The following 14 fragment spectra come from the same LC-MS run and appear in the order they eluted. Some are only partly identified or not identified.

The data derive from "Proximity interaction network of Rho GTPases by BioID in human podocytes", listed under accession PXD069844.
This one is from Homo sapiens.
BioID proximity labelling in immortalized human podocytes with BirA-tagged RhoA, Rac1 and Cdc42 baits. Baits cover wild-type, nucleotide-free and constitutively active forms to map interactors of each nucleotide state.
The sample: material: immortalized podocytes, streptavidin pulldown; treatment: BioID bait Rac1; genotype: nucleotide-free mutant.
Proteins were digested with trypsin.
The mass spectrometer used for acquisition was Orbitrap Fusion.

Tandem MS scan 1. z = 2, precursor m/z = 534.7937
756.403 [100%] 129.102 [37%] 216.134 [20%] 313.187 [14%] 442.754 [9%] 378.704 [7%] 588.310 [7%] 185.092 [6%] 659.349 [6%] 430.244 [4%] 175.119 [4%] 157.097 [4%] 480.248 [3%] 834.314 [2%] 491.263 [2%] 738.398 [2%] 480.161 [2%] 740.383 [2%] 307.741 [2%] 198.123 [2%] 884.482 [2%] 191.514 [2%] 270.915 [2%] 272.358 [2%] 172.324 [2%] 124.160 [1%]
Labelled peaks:
- y8, 756.403
- internal SK, 216.134
- b3, 313.187
- y9++, 442.754
- y8++, 378.704
- y6, 588.310
- b2, 185.092
- y7, 659.349
- y4, 430.244
- y1, 175.119
- a2, 157.097
- y8-H2O, 738.398
- internal SK-H2O, 198.123
- y9, 884.482
Top candidate: PSKPASAPASR (high)

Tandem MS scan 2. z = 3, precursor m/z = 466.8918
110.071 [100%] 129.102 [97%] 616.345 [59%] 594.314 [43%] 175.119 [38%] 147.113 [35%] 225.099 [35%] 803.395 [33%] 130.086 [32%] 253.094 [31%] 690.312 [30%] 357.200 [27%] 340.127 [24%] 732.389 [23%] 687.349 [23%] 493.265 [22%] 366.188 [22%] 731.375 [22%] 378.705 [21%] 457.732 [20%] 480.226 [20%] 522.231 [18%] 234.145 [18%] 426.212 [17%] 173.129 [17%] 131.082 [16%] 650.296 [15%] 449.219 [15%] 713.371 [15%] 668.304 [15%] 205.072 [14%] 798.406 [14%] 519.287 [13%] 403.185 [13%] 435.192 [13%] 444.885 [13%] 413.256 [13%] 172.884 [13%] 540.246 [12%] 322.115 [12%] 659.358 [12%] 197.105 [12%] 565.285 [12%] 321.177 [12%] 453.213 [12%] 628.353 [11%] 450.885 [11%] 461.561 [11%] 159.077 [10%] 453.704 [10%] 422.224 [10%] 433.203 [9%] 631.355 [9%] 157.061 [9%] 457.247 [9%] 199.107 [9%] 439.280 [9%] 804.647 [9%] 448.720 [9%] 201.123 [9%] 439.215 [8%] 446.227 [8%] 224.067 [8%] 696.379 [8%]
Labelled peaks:
- immonium H, 110.071
- y1-H2O, 129.102
- y6, 594.314
- y1, 147.113
- a2, 225.099
- y1-NH3, 130.086
- b2, 253.094
- b3, 340.127
- y5, 493.265
- y7++, 366.188
- y7, 731.375
- b9-H2O++, 480.226
- b5-H2O, 522.231
- y2, 234.145
- internal SL-CO, 173.129
- b6-H2O, 650.296
- y7-H2O, 713.371
- b6, 668.304
- b7++, 403.185
- b4-H2O, 435.192
- b5, 540.246
- b3-H2O, 322.115
- y11-NH3++, 565.285
- y3, 321.177
- b4, 453.213
- b8++, 453.704
- y4, 422.224
- internal SL, 201.123
Top candidate: (fo)-SHSLSQHTATSSK (medium) / SHS(fo)LSQHTATSSK (very low)

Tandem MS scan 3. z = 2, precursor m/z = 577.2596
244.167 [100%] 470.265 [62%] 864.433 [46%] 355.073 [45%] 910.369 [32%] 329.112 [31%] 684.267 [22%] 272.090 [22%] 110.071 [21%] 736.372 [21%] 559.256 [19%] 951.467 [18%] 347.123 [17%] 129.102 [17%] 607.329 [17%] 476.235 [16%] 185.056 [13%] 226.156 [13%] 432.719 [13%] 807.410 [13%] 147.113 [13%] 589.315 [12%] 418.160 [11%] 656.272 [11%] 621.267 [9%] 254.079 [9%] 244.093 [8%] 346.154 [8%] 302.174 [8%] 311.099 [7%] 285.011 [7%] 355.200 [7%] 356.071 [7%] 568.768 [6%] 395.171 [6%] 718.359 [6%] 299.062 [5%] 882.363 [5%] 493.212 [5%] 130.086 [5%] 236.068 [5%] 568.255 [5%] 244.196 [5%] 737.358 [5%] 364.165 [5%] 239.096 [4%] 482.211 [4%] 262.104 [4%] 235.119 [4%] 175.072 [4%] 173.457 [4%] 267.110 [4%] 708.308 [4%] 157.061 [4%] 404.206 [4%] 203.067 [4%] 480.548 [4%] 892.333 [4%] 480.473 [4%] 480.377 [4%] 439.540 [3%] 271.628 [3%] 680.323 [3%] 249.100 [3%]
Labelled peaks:
- y2, 244.167
- y4, 470.265
- y8, 864.433
- b9, 910.369
- b4-H2O, 329.112
- b7, 684.267
- b3-H2O, 272.090
- immonium H, 110.071
- y6, 736.372
- y9, 951.467
- b4, 347.123
- y1-H2O, 129.102
- y5, 607.329
- y9++, 476.235
- b2-H2O, 185.056
- y2-H2O, 226.156
- y8++, 432.719
- y7, 807.410
- y1, 147.113
- y5-H2O, 589.315
- b5, 418.160
- a7, 656.272
- internal EHP-H2O, 346.154
- y3-H2O, 355.200
- internal GAEH, 395.171
- y6-H2O, 718.359
- a9, 882.363
- internal EHPE, 493.212
- y1-NH3, 130.086
- precursor-H2O++, 568.255
- internal EHP, 364.165
- a3, 262.104
- internal HP, 235.119
- a2, 175.072
- internal EH, 267.110
- y7++, 404.206
- b2, 203.067
- internal EH-H2O, 249.100
Top candidate: (fo)-SSSGAEHPEPK (fairly high)

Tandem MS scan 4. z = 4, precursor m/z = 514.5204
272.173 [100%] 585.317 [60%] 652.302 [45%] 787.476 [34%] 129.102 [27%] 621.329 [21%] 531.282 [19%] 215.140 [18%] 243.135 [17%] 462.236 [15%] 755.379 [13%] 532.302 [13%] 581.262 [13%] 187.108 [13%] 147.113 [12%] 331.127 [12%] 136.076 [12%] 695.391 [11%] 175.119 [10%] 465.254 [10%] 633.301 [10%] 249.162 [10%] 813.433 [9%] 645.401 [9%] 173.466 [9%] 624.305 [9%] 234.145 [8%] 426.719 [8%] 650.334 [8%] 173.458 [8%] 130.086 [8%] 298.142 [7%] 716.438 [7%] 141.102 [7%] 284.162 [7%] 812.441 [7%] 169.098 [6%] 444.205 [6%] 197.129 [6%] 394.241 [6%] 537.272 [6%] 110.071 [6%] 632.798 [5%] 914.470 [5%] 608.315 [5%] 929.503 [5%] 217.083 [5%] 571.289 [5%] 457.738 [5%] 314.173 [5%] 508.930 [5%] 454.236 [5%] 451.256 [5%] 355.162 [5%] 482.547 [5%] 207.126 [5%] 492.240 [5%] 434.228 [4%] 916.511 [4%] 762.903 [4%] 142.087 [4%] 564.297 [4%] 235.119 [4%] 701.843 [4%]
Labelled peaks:
- y1-H2O, 129.102
- b12++, 621.329
- y5, 531.282
- y1, 147.113
- b6, 695.391
- b3-H2O++, 175.119
- b8++, 465.254
- y2, 234.145
- y1-NH3, 130.086
- b5++, 284.162
- immonium H, 110.071
- b8, 929.503
- b14+++, 508.930
- y13+++, 454.236
- y4, 434.228
- b14++, 762.903
Top candidate: LRPEAQPHPSAGPK(cm)PAESK (low)

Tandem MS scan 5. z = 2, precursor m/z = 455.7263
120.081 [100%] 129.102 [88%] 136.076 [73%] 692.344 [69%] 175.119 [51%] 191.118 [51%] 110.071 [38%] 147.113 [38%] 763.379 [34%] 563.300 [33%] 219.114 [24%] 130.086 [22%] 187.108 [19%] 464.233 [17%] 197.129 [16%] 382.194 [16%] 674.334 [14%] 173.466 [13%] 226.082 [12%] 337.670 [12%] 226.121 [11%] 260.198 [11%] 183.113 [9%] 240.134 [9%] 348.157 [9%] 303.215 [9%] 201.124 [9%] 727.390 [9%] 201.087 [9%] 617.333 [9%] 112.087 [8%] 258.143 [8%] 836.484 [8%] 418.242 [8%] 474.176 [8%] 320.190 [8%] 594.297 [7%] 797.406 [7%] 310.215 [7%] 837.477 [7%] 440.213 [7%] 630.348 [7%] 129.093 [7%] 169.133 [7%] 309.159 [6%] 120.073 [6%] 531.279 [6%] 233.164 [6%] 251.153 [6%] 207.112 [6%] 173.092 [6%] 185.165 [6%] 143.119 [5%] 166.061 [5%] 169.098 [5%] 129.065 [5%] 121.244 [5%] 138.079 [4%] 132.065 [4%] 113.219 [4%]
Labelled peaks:
- immonium F, 120.081
- y5, 692.344
- y1, 175.119
- a2, 191.118
- y6, 763.379
- y4, 563.300
- b2, 219.114
- y3, 464.233
- y6++, 382.194
- y5-H2O, 674.334
- y5-H2O++, 337.670
- b3, 348.157
- y2, 303.215
- internal AE, 201.087
- immonium R-NH3, 112.087
- internal AE-CO, 173.092
Top candidate: FAEVC(cm)KR (high)

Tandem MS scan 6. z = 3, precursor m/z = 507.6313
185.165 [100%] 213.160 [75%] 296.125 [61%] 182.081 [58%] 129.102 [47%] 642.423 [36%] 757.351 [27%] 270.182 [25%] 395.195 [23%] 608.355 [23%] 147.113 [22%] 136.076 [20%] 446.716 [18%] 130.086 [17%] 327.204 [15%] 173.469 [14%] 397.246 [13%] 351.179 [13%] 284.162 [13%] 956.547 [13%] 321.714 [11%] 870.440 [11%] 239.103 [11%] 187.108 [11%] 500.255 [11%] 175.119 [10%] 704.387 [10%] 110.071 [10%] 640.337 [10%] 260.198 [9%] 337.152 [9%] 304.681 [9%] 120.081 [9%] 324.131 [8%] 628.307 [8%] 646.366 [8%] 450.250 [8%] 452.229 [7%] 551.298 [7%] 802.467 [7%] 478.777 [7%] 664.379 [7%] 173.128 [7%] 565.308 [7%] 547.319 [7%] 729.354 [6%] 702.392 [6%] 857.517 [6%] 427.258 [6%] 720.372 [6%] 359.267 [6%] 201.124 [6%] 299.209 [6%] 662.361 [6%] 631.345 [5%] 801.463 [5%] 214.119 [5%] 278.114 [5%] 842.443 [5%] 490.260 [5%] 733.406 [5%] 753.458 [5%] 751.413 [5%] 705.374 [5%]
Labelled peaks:
- y1-H2O, 129.102
- y5, 642.423
- y1, 147.113
- y1-NH3, 130.086
- b3, 351.179
- y5++, 321.714
- immonium H, 110.071
- b6-H2O, 646.366
- b4, 450.250
- b5, 551.298
- b6, 664.379
- y7, 857.517
- y3, 359.267
- b2, 214.119
- b7-H2O, 733.406
- y6-NH3, 753.458
- b7, 751.413
Top candidate: VNHVTLSQPK(cm)IVK (medium)

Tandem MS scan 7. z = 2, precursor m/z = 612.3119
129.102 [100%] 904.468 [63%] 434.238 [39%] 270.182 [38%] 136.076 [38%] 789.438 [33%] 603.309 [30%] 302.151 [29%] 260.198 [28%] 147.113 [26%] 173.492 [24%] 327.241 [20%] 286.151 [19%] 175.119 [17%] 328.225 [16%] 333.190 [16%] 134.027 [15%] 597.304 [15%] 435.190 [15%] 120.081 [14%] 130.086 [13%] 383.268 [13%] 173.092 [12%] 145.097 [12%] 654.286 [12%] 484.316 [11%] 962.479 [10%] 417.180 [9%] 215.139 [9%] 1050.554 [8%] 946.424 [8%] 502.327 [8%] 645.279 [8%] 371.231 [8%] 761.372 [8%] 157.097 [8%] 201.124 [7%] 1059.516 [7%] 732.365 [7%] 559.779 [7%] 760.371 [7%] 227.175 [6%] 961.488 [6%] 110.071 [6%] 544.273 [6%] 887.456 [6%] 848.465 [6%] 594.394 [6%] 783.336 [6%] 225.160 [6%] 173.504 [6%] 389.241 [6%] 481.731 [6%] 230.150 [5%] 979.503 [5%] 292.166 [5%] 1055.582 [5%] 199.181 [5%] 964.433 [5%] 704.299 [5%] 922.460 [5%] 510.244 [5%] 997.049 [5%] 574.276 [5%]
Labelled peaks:
- y1-H2O, 129.102
- y8, 904.468
- immonium Y, 136.076
- y7, 789.438
- precursor-H2O++, 603.309
- b2-H2O, 302.151
- y2, 260.198
- y1, 147.113
- b3, 435.190
- y1-NH3, 130.086
- y4-H2O, 484.316
- b3-H2O, 417.180
- b8-H2O, 946.424
- y4, 502.327
- y3-H2O, 371.231
- b9-H2O, 1059.516
- y3, 389.241
- a2, 292.166
- b8, 964.433
- b6-H2O, 704.299
Top candidate: (fo)-YKDGTELELK (fairly high)

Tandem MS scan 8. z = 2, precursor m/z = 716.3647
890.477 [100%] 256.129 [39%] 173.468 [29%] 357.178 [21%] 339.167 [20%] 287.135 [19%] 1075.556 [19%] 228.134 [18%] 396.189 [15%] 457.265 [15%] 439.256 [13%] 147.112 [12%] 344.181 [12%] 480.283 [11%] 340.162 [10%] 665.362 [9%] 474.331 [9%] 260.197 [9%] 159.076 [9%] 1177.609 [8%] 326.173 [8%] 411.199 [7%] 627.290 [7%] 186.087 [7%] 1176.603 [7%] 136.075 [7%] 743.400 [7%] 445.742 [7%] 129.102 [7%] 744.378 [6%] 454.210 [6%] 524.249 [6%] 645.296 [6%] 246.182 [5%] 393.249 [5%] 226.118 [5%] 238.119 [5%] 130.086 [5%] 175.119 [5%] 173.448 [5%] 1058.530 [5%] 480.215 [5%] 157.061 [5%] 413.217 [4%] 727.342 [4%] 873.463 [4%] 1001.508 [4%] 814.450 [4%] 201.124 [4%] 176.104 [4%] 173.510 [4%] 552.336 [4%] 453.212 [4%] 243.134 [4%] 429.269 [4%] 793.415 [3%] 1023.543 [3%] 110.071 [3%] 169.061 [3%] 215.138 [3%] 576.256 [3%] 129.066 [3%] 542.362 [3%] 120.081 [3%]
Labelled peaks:
- y8, 890.477
- b2, 256.129
- b3, 357.178
- b3-H2O, 339.167
- internal TGQ, 287.135
- y10, 1075.556
- a2, 228.134
- b4-H2O, 396.189
- y1, 147.112
- y4, 480.283
- internal PQN, 340.162
- y6, 665.362
- internal TG, 159.076
- y11 isotope, 1177.609
- internal GQPQ, 411.199
- internal GQ, 186.087
- y11, 1176.603
- y8++, 445.742
- y1-H2O, 129.102
- b5-H2O, 524.249
- internal PQNASF, 645.296
- y2, 246.182
- y3, 393.249
- internal QP, 226.118
- b2-H2O, 238.119
- y1-NH3, 130.086
- y10-NH3, 1058.530
- b1, 157.061
- y9-NH3, 1001.508
- internal VT, 201.124
- y7, 793.415
- a1, 129.066
- immonium F, 120.081
Top candidate: (fo)-QVTGQPQNASFVK (fairly high)

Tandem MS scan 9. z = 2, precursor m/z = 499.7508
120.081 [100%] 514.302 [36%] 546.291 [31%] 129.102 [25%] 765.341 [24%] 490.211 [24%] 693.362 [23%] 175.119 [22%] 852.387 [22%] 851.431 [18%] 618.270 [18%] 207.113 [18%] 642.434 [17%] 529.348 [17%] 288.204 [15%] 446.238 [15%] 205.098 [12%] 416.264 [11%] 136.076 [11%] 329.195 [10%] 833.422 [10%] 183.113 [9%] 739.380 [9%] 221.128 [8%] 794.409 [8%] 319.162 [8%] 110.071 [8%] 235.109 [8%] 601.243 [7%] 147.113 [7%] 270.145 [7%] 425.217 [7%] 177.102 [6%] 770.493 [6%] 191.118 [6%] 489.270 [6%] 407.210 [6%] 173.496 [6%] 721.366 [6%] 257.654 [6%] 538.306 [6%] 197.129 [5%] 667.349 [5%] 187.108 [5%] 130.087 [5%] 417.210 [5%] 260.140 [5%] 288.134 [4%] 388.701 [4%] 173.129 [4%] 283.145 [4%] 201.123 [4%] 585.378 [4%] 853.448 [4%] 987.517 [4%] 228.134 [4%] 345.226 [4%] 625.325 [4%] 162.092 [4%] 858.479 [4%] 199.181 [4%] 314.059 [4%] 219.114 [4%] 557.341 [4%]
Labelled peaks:
- immonium F, 120.081
- y6, 546.291
- y1-H2O, 129.102
- y7, 693.362
- b9, 852.387
- y9, 851.431
- b2, 205.098
- y9-H2O, 833.422
- y8, 794.409
- y3, 319.162
- y1, 147.113
- a2, 177.102
- y5, 489.270
- y1-NH3, 130.087
- y9-H2O++, 417.210
- b3-H2O, 288.134
- y8-H2O++, 388.701
- internal GGL, 228.134
Top candidate: FGTFGGLGS(fo)K (fairly high)

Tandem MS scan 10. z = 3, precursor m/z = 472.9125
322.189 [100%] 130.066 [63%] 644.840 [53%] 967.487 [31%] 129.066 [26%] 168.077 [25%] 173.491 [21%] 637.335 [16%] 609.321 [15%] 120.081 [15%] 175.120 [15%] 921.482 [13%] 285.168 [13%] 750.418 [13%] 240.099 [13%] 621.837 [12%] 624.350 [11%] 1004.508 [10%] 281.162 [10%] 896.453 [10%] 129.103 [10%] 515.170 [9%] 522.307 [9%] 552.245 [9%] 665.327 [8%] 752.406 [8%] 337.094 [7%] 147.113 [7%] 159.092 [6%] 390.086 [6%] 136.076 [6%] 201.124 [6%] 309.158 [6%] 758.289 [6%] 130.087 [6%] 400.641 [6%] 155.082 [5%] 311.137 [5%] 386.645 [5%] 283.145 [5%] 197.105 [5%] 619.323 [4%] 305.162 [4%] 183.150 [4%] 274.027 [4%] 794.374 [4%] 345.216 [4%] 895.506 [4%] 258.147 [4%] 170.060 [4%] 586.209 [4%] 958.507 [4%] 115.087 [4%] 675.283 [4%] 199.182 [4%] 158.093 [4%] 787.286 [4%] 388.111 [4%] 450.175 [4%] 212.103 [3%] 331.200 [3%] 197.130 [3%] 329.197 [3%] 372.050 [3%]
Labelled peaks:
- y2, 322.189
- y11++, 644.840
- b2, 129.066
- y10++, 609.321
- immonium F, 120.081
- y1, 175.120
- internal AGR, 285.168
- y8, 1004.508
- y4, 552.245
- y5, 665.327
- b8, 752.406
- y2-NH3, 305.162
- y6, 794.374
- y1-NH3, 158.093
Top candidate: GAAGRPLELS(fo)DFR (fairly high)

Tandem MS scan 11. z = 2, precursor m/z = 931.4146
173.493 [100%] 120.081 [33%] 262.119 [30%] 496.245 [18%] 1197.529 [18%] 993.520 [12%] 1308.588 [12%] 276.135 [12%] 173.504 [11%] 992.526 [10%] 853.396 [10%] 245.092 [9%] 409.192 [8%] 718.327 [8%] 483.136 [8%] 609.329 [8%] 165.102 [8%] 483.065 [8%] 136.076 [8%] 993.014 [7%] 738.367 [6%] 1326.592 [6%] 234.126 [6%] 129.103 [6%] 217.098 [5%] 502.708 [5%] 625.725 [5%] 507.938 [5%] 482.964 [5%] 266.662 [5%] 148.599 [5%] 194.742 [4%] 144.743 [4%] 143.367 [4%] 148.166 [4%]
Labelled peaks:
- immonium F, 120.081
- b2, 262.119
- y4, 496.245
- y10, 1197.529
- y7, 853.396
- b2-NH3, 245.092
- b3, 409.192
- y12-H2O++, 718.327
- y5, 609.329
- y6, 738.367
- a2, 234.126
- y1-H2O, 129.103
Top candidate: FNFQQTNEDELS(fo)FSK (low) / FNFQQTNEDELSFS(fo)K (low)

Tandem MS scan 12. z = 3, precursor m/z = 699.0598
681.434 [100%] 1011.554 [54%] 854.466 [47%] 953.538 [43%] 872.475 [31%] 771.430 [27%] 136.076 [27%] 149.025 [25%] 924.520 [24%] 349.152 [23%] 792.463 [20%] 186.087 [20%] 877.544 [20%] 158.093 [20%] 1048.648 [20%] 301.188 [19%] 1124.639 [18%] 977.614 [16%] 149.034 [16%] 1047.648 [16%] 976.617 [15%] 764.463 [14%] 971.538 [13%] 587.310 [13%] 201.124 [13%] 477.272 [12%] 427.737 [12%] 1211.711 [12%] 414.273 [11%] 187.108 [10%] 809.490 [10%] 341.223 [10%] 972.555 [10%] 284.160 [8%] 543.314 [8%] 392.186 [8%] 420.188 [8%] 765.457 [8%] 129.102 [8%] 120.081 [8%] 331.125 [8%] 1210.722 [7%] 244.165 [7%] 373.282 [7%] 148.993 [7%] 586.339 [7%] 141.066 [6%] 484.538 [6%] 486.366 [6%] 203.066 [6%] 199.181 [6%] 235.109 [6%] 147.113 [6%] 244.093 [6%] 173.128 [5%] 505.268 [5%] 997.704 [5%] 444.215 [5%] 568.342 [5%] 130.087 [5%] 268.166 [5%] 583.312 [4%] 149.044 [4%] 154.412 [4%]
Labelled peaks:
- y7, 681.434
- y10, 1011.554
- b8-H2O, 854.466
- b9-H2O, 953.538
- b8, 872.475
- b7, 771.430
- y9, 924.520
- y8-NH3, 792.463
- y3, 301.188
- y11, 1124.639
- b9, 971.538
- b5, 587.310
- internal TV, 201.124
- b9-H2O++, 477.272
- b8-H2O++, 427.737
- y4, 414.273
- y8, 809.490
- y7++, 341.223
- y3-NH3, 284.160
- y1-H2O, 129.102
- internal SDQ, 331.125
- y2, 244.165
- b11++, 586.339
- b2-H2O, 141.066
- internal SD, 203.066
- y1, 147.113
- internal DQ, 244.093
- internal TV-CO, 173.128
- internal LSDQ, 444.215
- y1-NH3, 130.087
- internal PGL, 268.166
Top candidate: SALK(cm)ELATVLSDQPGLLGPK (medium)

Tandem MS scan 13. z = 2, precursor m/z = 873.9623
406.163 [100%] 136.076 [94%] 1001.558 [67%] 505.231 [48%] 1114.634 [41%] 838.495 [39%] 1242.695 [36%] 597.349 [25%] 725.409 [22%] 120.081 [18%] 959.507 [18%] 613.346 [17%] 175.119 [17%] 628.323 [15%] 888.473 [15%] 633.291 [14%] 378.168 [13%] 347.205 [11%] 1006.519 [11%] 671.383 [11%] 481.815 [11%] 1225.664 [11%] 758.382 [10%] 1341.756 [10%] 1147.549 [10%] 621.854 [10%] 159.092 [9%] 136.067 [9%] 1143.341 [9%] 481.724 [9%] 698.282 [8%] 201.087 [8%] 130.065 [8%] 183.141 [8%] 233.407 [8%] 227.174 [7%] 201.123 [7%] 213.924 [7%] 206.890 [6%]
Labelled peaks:
- b3, 406.163
- immonium Y, 136.076
- y8, 1001.558
- b4, 505.231
- y9, 1114.634
- y7, 838.495
- y10, 1242.695
- y5, 597.349
- y6, 725.409
- y10-NH3++, 613.346
- y1, 175.119
- b5, 633.291
- a3, 378.168
- y3, 347.205
- y11++, 671.383
- y10-NH3, 1225.664
- y10++, 621.854
Top candidate: (fo)-DVYVQLYLQHLTAR (fairly high)

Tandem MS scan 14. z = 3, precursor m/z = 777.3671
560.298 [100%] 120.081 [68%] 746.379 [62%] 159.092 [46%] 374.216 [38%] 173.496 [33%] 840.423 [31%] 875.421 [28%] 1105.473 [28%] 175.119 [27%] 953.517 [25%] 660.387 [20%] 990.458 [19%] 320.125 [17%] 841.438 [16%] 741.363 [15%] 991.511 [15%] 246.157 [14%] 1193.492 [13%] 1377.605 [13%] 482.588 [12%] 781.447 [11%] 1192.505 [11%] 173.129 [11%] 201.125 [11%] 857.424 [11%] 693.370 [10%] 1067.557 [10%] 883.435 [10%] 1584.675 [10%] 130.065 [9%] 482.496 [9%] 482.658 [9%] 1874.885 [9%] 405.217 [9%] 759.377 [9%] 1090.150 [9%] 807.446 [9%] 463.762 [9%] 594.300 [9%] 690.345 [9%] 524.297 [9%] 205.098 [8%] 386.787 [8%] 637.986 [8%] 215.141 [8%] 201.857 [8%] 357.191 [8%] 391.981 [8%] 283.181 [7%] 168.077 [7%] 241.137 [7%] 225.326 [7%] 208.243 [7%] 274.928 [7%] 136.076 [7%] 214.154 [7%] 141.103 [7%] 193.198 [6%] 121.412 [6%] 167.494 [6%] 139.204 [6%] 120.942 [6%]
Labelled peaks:
- y4, 560.298
- y5, 746.379
- immonium W, 159.092
- y3, 374.216
- b7, 840.423
- y6, 875.421
- y8, 1105.473
- y1, 175.119
- b8, 953.517
- y7, 990.458
- b6, 741.363
- y2, 246.157
- y11, 1377.605
- y9, 1192.505
- y6-H2O, 857.424
- b9, 1067.557
- y3-NH3, 357.191
- immonium Y, 136.076
Top candidate: (ac)-YGDILHVINASDDEWWQAR (medium)